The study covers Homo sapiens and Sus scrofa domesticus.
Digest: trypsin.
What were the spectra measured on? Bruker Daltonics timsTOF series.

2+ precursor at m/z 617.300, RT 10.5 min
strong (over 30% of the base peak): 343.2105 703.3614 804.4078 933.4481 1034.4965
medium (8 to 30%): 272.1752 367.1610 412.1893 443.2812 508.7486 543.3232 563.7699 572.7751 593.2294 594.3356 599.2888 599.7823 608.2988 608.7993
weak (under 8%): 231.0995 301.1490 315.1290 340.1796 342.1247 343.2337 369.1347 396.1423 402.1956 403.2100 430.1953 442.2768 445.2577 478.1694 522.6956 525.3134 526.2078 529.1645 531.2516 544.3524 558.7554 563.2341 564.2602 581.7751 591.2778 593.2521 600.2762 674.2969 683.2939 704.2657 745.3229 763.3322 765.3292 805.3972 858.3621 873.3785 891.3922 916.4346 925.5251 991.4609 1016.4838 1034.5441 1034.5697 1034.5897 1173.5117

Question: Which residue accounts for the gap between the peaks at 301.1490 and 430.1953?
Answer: The interval measures 129.0463 and matches glutamate (E), residue mass 129.0426.

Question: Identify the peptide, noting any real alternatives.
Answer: AQTETC(+57.02)TVAPR
Assignment confidence: almost certain, 99%
Not ruled out: none found

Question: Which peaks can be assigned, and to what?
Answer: 231.10: internal TE | 272.18: y2 | 301.15: b3 | 343.21: y3 | 412.19: b4-H2O | 430.20: b4 | 442.28: y4 | 508.75: y9-H2O^2+ | 525.31: y5-H2O | 543.32: y5 | 572.78: y10-H2O^2+ | 581.78: y10^2+ | 608.30: prec-H2O^2+ | 608.80: prec-H2O^2+ isotope | 703.36: y6 | 804.41: y7 | 873.38: b8-H2O | 891.39: b8 | 916.43: y8-NH3 | 933.45: y8 | 1016.48: y9-H2O | 1034.50: y9

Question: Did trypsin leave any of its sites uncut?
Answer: Missed sites: 0.

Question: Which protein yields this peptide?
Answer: Trefoil factor 1 (TFF1, P04155, Homo sapiens), residues 26 to 36.

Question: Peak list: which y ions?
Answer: y2, y3, y4, y5, y6, y7, y8, y9 and y10.